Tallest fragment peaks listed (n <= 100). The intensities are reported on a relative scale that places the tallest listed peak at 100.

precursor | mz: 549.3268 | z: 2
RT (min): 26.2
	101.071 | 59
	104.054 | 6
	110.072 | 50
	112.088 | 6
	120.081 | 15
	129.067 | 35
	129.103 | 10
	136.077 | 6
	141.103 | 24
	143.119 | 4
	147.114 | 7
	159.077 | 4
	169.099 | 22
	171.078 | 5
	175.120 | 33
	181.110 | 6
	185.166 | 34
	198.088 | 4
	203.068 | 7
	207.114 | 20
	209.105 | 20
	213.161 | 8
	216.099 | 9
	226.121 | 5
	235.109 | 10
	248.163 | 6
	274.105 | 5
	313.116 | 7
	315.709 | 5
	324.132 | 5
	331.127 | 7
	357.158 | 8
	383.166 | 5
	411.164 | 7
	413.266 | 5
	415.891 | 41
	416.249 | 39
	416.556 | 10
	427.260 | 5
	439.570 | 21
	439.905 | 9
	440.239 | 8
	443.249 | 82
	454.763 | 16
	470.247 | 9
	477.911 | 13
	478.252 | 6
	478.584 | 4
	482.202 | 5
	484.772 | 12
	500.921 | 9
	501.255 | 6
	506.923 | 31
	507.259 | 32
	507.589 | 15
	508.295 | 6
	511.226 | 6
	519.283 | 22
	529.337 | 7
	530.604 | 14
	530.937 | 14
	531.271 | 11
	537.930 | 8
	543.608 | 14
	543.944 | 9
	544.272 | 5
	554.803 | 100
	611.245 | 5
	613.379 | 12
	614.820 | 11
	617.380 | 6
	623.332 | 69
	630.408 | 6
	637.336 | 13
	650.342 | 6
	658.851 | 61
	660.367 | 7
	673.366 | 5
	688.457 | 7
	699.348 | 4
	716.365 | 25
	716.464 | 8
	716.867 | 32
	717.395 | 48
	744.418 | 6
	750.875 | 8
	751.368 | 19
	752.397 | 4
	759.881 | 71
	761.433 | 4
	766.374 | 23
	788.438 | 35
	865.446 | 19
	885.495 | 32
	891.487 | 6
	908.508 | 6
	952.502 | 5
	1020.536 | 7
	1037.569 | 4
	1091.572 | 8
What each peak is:
| m/z | ion |
|---|---|
| 147.114 | y1 |
| 248.163 | y2 |
| 416.249 | y4 |
| 529.337 | y5 |
| 660.367 | y6 |
| 717.395 | y7 |
| 788.438 | y8 |
| 885.495 | y9 |
| 443.249 | y9++ |
| 213.161 | b2 |
| 129.103 | y1-H2O |
| 761.433 | b8-H2O |
| 185.166 | a2 |
| 104.054 | immonium M |
Likeliest peptide: VLPAGMLPATK (99%)
Matched intensity: 20% | Bonds covered: 8 of 10 | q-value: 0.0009 | Measured neutral mass: 1096.639 Da

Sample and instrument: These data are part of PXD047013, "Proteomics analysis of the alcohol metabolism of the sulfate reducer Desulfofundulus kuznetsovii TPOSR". This one is from Desulfofundulus sp. TPOSR. Experimental condition: strain: TPOSR (DSM 110707); genome: GCF_011393055.1; material: cells; treatment: lactate (20 mM) as electron donor; time: mid-exponential phase. The protease used was trypsin. How were the spectra acquired? On Orbitrap Exploris 480, using HCD.